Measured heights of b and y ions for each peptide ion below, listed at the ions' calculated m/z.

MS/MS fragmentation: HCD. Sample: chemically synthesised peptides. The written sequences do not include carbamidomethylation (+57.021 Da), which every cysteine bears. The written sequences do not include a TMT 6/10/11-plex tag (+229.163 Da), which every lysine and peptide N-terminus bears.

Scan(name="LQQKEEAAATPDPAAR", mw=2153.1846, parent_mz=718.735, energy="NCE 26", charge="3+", ions=[
    (175.119,2,"y(1)+"),
    (343.254,1,"b(1)+"),
    (414.246,62,"y(4)+"),
    (478.818,1,"b(4)++"),
    (543.340,3,"b(5)++"),
    (607.861,5,"b(6)++"),
    (626.326,2,"y(6)+"),
    (643.379,4,"b(7)++"),
    (678.898,5,"b(8)++"),
    (714.417,6,"b(9)++"),
    (727.373,1,"y(7)+"),
    (764.940,11,"b(10)++"),
    (798.410,1,"y(8)+"),
    (842.447,1,"y(14)++"),
    (869.448,1,"y(9)+"),
    (870.980,100,"b(12)++"),
    (906.476,1,"y(15)++"),
    (940.485,2,"y(10)+"),
    (955.025,1,"b(14)++"),
    (990.544,2,"b(15)++")
])

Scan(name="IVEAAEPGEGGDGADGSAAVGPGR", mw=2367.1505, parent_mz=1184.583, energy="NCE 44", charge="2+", ions=[
    (175.119,16,"y(1)+"),
    (232.140,2,"y(2)+"),
    (329.193,12,"y(3)+"),
    (343.254,100,"b(1)+"),
    (386.215,23,"y(4)+"),
    (442.323,49,"b(2)+"),
    (485.283,10,"y(5)+"),
    (556.320,9,"y(6)+"),
    (571.365,95,"b(3)+"),
    (627.357,7,"y(7)+"),
    (642.402,63,"b(4)+"),
    (713.440,34,"b(5)+"),
    (771.411,92,"y(9)+"),
    (842.482,21,"b(6)+"),
    (886.438,5,"y(10)+"),
    (957.475,2,"y(11)+"),
    (1014.496,40,"y(12)+"),
    (1125.599,1,"b(9)+"),
    (1129.523,2,"y(13)+"),
    (1186.545,2,"y(14)+"),
    (1243.566,6,"y(15)+"),
    (1429.630,2,"y(17)+"),
    (1526.683,8,"y(18)+")
])

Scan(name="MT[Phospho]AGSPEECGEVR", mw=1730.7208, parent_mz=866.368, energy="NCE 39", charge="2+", ions=[
    (175.119,98,"y(1)+"),
    (274.187,100,"y(2)+"),
    (361.211,71,"b(1)+"),
    (460.251,19,"y(4)+"),
    (542.225,10,"b(2)+"),
    (620.282,50,"y(5)+"),
    (749.325,44,"y(6)+"),
    (975.420,48,"y(8)+"),
    (1062.452,13,"y(9)+"),
    (1119.474,37,"y(10)+"),
    (1190.511,62,"y(11)+")
])

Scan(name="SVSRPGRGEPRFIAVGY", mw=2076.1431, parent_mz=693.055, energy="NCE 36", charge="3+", ions=[
    (182.081,70,"y(1)+"),
    (239.103,71,"y(2)+"),
    (317.202,25,"b(1)+"),
    (330.206,32,"b(4)++"),
    (338.171,8,"y(3)+"),
    (407.243,14,"b(6)++"),
    (416.271,23,"b(2)+"),
    (485.293,32,"b(7)++"),
    (503.303,15,"b(3)+"),
    (513.804,25,"b(8)++"),
    (522.292,5,"y(5)+"),
    (578.325,93,"b(9)++"),
    (626.852,5,"b(10)++"),
    (632.844,7,"y(11)++"),
    (659.404,18,"b(4)+"),
    (709.881,32,"y(13)++"),
    (778.436,9,"b(12)++"),
    (813.478,12,"b(6)+"),
    (831.447,9,"y(15)++"),
    (870.497,15,"b(14)++"),
    (922.515,100,"y(8)+"),
    (1108.579,19,"y(10)+")
])

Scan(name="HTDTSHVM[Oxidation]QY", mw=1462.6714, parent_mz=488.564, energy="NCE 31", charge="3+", ions=[
    (182.081,23,"y(1)+"),
    (184.118,9,"b(1)++"),
    (234.642,8,"b(2)++"),
    (292.156,23,"b(3)++"),
    (310.140,2,"y(2)+"),
    (342.679,4,"b(4)++"),
    (367.229,24,"b(1)+"),
    (386.195,7,"b(5)++"),
    (454.725,100,"b(6)++"),
    (468.277,2,"b(2)+"),
    (504.259,44,"b(7)++"),
    (577.777,74,"b(8)++"),
    (583.304,21,"b(3)+"),
    (641.806,14,"b(9)++"),
    (684.351,7,"b(4)+"),
    (771.383,50,"b(5)+"),
    (908.442,14,"b(6)+"),
    (1007.511,3,"b(7)+")
])

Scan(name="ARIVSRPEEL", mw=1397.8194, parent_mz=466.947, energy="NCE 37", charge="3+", ions=[
    (132.102,70,"y(1)+"),
    (229.158,100,"b(2)++"),
    (261.145,3,"y(2)+"),
    (285.700,8,"b(3)++"),
    (301.207,16,"b(1)+"),
    (335.234,22,"b(4)++"),
    (378.750,19,"b(5)++"),
    (456.801,19,"b(6)++"),
    (457.308,19,"b(2)+"),
    (487.240,19,"y(4)+"),
    (505.327,5,"b(7)++"),
    (549.817,3,"y(9)++"),
    (569.848,5,"b(8)++"),
    (643.341,11,"y(5)+"),
    (730.373,49,"y(6)+"),
    (756.493,5,"b(5)+"),
    (829.441,38,"y(7)+"),
    (942.525,19,"y(8)+")
])

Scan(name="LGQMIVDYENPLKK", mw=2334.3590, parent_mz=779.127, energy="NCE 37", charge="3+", ions=[
    (343.254,37,"b(1)+"),
    (367.270,7,"y(2)++"),
    (376.276,48,"y(1)+"),
    (400.276,19,"b(2)+"),
    (472.339,100,"y(4)++"),
    (528.334,44,"b(3)+"),
    (529.360,52,"y(5)++"),
    (593.882,11,"y(6)++"),
    (659.375,67,"b(4)+"),
    (675.413,70,"y(7)++"),
    (732.927,11,"y(8)++"),
    (733.534,22,"y(2)+"),
    (772.459,48,"b(5)+"),
    (782.461,11,"y(9)++"),
    (839.003,7,"y(10)++"),
    (846.618,7,"y(3)+"),
    (871.527,22,"b(6)+"),
    (904.523,7,"y(11)++"),
    (943.670,44,"y(4)+"),
    (980.553,11,"b(13)++"),
    (986.554,70,"b(7)+"),
    (997.063,15,"y(13)++"),
    (1057.713,15,"y(5)+"),
    (1149.618,7,"b(8)+"),
    (1186.756,7,"y(6)+"),
    (1278.660,15,"b(9)+"),
    (1349.819,7,"y(7)+"),
    (1392.703,15,"b(10)+"),
    (1464.846,7,"y(8)+"),
    (1563.915,7,"y(9)+")
])

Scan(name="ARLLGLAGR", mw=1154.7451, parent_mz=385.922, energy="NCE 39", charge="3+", ions=[
    (175.119,74,"y(1)+"),
    (208.634,3,"y(4)++"),
    (229.158,100,"b(2)++"),
    (232.140,21,"y(2)+"),
    (285.700,6,"b(3)++"),
    (301.207,20,"b(1)+"),
    (303.178,61,"y(3)+"),
    (342.242,3,"b(4)++"),
    (370.753,28,"b(5)++"),
    (416.262,16,"y(4)+"),
    (427.295,23,"b(6)++"),
    (428.280,3,"y(8)++"),
    (462.813,12,"b(7)++"),
    (473.283,77,"y(5)+"),
    (491.324,12,"b(8)++"),
    (586.367,22,"y(6)+"),
    (699.451,13,"y(7)+"),
    (740.498,4,"b(5)+"),
    (853.582,2,"b(6)+")
])

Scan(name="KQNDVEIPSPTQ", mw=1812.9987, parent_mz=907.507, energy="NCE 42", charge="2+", ions=[
    (147.076,48,"y(1)+"),
    (248.124,55,"y(2)+"),
    (345.177,64,"y(3)+"),
    (432.209,14,"y(4)+"),
    (529.262,9,"y(5)+"),
    (586.837,100,"b(6)++"),
    (587.428,24,"b(1)+"),
    (643.379,9,"b(7)++"),
    (715.487,9,"b(2)+"),
    (829.530,9,"b(3)+"),
    (944.557,76,"b(4)+"),
    (1043.625,21,"b(5)+"),
    (1172.668,45,"b(6)+"),
    (1285.752,3,"b(7)+")
])

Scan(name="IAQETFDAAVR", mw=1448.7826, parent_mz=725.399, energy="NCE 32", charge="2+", ions=[
    (175.119,38,"y(1)+"),
    (274.187,4,"y(2)+"),
    (343.254,36,"b(1)+"),
    (414.291,21,"b(2)+"),
    (416.262,100,"y(4)+"),
    (531.289,4,"y(5)+"),
    (542.350,14,"b(3)+"),
    (671.393,20,"b(4)+"),
    (678.357,3,"y(6)+"),
    (772.440,15,"b(5)+"),
    (779.405,17,"y(7)+"),
    (908.447,10,"y(8)+"),
    (919.509,6,"b(6)+"),
    (1034.536,58,"b(7)+"),
    (1036.506,14,"y(9)+"),
    (1105.573,14,"b(8)+"),
    (1107.543,50,"y(10)+"),
    (1176.610,21,"b(9)+"),
    (1275.678,13,"b(10)+")
])

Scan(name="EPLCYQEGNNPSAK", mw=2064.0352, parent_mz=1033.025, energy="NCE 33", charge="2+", ions=[
    (359.213,100,"b(1)+"),
    (376.276,40,"y(1)+"),
    (447.313,18,"y(2)+"),
    (456.266,8,"b(2)+"),
    (534.345,5,"y(3)+"),
    (569.350,14,"b(3)+"),
    (631.398,67,"y(4)+"),
    (729.380,14,"b(4)+"),
    (745.441,14,"y(5)+"),
    (853.922,8,"y(13)++"),
    (859.484,4,"y(6)+"),
    (892.444,8,"b(5)+"),
    (916.505,17,"y(7)+"),
    (1020.502,7,"b(6)+"),
    (1045.548,10,"y(8)+"),
    (1149.545,6,"b(7)+"),
    (1173.606,5,"y(9)+"),
    (1206.566,2,"b(8)+"),
    (1320.609,3,"b(9)+"),
    (1336.669,4,"y(10)+"),
    (1434.652,5,"b(10)+"),
    (1496.700,2,"y(11)+"),
    (1706.837,4,"y(13)+")
])

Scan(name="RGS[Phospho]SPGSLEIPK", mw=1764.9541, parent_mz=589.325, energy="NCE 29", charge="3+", ions=[
    (237.168,14,"y(2)++"),
    (293.710,2,"y(3)++"),
    (305.649,3,"b(3)++"),
    (376.276,9,"y(1)+"),
    (397.692,2,"b(5)++"),
    (426.202,4,"b(6)++"),
    (469.718,3,"b(7)++"),
    (473.328,100,"y(2)+"),
    (526.260,3,"b(8)++"),
    (535.326,3,"y(8)++"),
    (578.842,2,"y(9)++"),
    (586.413,12,"y(3)+"),
    (590.782,62,"b(9)++"),
    (647.324,28,"b(10)++"),
    (697.323,2,"b(4)+"),
    (715.455,7,"y(4)+"),
    (828.539,2,"y(5)+"),
    (1069.646,2,"y(8)+"),
    (1180.556,2,"b(9)+")
])